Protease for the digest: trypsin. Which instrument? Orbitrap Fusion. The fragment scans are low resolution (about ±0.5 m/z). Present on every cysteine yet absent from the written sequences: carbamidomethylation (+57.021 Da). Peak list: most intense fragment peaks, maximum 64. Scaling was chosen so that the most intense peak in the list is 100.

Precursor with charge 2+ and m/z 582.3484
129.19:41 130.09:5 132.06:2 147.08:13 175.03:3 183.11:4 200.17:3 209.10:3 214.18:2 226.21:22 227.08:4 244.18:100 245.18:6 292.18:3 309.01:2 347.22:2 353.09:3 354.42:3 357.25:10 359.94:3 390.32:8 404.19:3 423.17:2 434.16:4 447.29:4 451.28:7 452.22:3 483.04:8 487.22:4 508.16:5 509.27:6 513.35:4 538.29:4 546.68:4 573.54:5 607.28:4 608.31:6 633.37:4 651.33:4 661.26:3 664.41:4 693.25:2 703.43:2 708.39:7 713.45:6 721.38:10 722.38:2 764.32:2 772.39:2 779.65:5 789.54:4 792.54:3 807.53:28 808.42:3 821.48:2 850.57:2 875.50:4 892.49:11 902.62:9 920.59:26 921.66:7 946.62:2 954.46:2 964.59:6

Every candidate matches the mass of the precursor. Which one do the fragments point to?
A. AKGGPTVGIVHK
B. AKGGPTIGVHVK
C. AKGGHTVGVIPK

C = AKGGHTVGVIPK. Ion matches (b and y): 7 for A, 7 for B and 18 for C.

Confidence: almost certain, 99%
Ions assigned: {"129.19": "y1-H2O+", "147.08": "y1+", "183.11": "b2-NH3+", "200.17": "b2+", "226.21": "y2-H2O+", "244.18": "y2+", "357.25": "y3+", "423.17": "a5+", "434.16": "b5-NH3+", "451.28": "b5+", "452.22": "b5+ isotope", "483.04": "y10++", "513.35": "y5+", "633.37": "b7-H2O+", "651.33": "b7+", "708.39": "b8+", "713.45": "y7+", "789.54": "b9-H2O+", "807.53": "b9+", "808.42": "b9+ isotope", "850.57": "y8+", "892.49": "a10+", "902.62": "b10-H2O+", "920.59": "b10+", "921.66": "b10+ isotope", "946.62": "y10-H2O+", "964.59": "y10+"}